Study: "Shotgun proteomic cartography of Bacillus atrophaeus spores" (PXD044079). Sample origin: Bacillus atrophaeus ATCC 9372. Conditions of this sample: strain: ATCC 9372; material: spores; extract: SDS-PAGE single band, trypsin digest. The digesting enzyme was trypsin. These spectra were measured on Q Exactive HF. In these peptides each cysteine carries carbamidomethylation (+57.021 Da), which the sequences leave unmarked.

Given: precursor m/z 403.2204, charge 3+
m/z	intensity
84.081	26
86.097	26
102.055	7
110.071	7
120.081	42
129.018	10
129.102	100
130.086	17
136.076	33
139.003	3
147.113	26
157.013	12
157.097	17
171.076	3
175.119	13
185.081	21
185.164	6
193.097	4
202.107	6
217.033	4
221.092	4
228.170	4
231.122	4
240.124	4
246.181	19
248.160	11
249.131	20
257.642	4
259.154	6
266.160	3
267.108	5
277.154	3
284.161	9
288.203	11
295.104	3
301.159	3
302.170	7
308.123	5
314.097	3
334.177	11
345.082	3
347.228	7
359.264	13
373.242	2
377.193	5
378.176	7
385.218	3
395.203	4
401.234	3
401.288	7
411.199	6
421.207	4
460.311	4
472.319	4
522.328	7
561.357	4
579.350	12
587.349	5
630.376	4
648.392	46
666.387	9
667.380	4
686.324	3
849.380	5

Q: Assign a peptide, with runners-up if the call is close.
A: KHEFSGYLVK
Conf.: high, 99%

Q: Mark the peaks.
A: y(1)-H2O at 129.10, immonium F at 120.08, immonium Y at 136.08, immonium K-NH3 at 84.08, immonium L/I at 86.10, y(1) at 147.11, b(2)-NH3 at 249.13, y(2) at 246.18, y(1)-NH3 at 130.09, y(3) at 359.26, y(5) at 579.35, internal GYL at 334.18, y(6) at 666.39, immonium H at 110.07, immonium E at 102.06, y(4) at 522.33, b(3)-NH3 at 378.18, b(7) at 849.38, internal SGY at 308.12, b(3)-H2O at 377.19, b(3) at 395.20, y(2)-H2O at 228.17, internal SGYL at 421.21, b(2) at 266.16, b(6) at 686.32
Apparently also in the isolation window: GVSTLVTK [z=2] - b(2) at 157.10, y(2) at 248.16, y(3) at 347.23, y(4) at 460.31, y(5) at 561.36, y(6) at 648.39